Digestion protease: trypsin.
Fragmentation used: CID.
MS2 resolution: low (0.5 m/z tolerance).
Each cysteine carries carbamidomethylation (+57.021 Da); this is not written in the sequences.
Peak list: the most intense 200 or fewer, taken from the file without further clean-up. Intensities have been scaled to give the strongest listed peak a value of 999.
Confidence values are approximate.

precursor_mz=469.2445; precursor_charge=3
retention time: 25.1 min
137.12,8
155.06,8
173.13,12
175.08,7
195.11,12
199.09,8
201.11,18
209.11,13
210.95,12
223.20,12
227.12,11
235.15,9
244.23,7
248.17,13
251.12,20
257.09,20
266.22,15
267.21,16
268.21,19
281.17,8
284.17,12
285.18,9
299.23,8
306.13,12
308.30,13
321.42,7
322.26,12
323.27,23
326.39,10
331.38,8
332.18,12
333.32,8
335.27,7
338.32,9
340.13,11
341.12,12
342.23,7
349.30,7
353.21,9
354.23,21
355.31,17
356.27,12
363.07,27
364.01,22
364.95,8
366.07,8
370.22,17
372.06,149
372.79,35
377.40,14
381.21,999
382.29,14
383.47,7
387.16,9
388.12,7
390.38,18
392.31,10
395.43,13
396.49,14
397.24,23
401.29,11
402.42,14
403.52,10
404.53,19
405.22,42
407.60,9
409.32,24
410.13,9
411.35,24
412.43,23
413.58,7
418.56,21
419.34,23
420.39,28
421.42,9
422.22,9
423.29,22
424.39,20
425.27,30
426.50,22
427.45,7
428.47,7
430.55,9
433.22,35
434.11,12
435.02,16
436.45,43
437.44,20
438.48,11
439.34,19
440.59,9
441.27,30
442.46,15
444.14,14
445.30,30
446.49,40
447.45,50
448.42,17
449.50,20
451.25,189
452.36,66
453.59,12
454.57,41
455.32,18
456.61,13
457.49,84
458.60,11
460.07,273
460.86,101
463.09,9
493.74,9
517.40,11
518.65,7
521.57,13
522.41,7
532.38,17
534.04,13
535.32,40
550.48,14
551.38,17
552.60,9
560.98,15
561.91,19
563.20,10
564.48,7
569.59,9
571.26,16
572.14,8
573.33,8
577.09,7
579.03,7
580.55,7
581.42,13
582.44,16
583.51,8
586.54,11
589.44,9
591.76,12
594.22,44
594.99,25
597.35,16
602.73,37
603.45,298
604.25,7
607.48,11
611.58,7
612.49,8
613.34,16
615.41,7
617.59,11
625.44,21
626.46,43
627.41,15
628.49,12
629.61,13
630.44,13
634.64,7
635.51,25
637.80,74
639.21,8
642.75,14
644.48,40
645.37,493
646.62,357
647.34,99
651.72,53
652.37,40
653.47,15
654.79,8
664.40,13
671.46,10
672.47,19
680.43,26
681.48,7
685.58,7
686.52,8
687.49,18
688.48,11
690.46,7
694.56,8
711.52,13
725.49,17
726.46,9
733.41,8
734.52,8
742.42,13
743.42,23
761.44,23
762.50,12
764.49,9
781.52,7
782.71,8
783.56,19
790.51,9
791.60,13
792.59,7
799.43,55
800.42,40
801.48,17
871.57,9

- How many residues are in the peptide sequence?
  11 residues long.

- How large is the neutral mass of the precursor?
  The m/z less the proton mass (1.00728), all multiplied by 3, is 1404.712 Da.

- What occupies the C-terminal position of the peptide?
  That is lysine (K).

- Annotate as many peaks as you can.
  * 420.39 = y(3)
* 535.32 = y(4)
* 761.44 = y(6)
* 381.21 = y(6)(2+)
* 603.45 = y(9)(2+)
* 646.62 = y(10)(2+)
* 645.37 = b(5)
* 323.27 = b(5)(2+)
* 436.45 = b(7)(2+)
* 626.46 = b(10)(2+)
* 372.06 = b(6)(2+) or y(6)-18(2+)
* 421.42 = y(3) 13C
* 762.50 = y(6) 13C

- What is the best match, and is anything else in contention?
  LSYR(+10.01)DPEDK(+8.01)EK(+8.01)
Estimated confidence: confident, 99%

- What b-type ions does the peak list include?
  b5, b7 and b10.

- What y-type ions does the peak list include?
  y3, y4, y6, y9 and y10.

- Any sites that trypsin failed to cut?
  No missed sites.

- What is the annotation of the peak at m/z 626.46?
  What appears at m/z 626.46 is b(10)(2+), namely the first 10 residues (LSYRDPEDKE), charge 2+.